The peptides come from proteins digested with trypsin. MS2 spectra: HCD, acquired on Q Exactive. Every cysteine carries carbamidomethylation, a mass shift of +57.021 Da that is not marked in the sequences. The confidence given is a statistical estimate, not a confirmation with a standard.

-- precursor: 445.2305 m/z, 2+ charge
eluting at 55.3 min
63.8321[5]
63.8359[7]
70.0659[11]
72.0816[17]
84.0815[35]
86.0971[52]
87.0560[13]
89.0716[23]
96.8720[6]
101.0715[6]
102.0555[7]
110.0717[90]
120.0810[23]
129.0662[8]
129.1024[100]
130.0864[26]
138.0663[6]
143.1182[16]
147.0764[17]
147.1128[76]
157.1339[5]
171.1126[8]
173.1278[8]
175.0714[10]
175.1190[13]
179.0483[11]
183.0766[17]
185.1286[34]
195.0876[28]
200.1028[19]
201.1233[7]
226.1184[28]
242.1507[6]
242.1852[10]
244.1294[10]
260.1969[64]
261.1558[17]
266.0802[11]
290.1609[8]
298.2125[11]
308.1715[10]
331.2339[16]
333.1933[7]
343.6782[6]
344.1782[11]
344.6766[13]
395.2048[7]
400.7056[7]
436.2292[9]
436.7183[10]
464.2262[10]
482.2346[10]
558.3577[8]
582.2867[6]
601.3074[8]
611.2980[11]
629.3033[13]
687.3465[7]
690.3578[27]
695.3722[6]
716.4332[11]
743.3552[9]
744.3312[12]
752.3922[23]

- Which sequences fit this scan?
  HGLSSFNK
Match confidence: very high

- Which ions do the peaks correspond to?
  immonium K-NH3 84.0815 | immonium L/I 86.0971 | immonium N 87.0560 | immonium H 110.0717 | immonium F 120.0810 | y(1)-H2O+ 129.1024 | y(1)-NH3+ 130.0864 | int GL-CO 143.1182 | int SS-CO 147.0764 | y(1)+ 147.1128 | int GL 171.1126 | int LS-CO 173.1278 | int SS 175.0714 | b(2)+ 195.0876 | int LS 201.1233 | y(2)-NH3+ 244.1294 | y(2)+ 261.1558 | b(3)-H2O+ 290.1609 | b(3)+ 308.1715 | b(4)+ 395.2048 | p-H2O++ 436.2292 | p-NH3++ 436.7183 | b(5)-H2O+ 464.2262 | b(5)+ 482.2346 | y(5)+ 582.2867 | a(6)+ 601.3074 | b(6)-H2O+ 611.2980 | b(6)+ 629.3033 | y(6)+ 695.3722 | y(7)+ 752.3922

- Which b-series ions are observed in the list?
  b2, b3, b4, b5 and b6.

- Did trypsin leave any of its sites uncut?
  There are none.